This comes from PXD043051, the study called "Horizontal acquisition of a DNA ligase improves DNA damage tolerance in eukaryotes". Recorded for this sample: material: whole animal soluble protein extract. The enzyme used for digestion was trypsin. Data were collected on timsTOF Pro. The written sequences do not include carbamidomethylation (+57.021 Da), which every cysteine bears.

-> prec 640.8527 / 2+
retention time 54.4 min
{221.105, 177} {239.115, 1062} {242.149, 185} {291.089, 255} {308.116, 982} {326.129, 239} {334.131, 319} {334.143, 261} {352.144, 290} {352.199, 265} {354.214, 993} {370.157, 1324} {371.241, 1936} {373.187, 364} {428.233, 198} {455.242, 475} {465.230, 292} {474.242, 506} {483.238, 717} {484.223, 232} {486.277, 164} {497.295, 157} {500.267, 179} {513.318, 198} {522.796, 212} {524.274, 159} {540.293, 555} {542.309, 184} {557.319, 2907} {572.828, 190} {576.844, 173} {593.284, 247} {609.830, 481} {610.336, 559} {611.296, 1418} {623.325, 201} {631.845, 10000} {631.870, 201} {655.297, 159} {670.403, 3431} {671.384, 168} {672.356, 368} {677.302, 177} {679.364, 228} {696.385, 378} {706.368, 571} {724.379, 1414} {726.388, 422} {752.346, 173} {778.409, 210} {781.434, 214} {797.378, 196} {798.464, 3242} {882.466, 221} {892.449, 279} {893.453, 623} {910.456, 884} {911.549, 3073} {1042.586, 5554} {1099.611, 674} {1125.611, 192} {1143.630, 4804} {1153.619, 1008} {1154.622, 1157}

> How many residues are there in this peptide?
Residues: 10.

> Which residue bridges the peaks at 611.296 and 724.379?
The distance between the peaks is 113.083, which fits the residue mass of leucine or isoleucine (L/I), 113.084.

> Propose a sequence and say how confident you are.
HTMLQIWPVR
Assignment confidence: high

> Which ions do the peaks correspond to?
precursor-H2O(2+) 631.845; y8 1042.586; y9 1143.630; y5 670.403; y6 798.464; y7 911.549; y4 557.319; y3 371.241; b5 611.296; b6 724.379; b3 370.157; b2 239.115; y3-NH3 354.214; b7 910.456; b4 483.238; b6-H2O 706.368; y4-NH3 540.293; a4 455.242; a6 696.385; b4-H2O 465.230; b3-H2O 352.144; b7-H2O 892.449; b5-H2O 593.284; a7 882.466; y6-NH3 781.434; y9-H2O 1125.611; LQ internal 242.149; b2-H2O 221.105; MLQI internal 486.277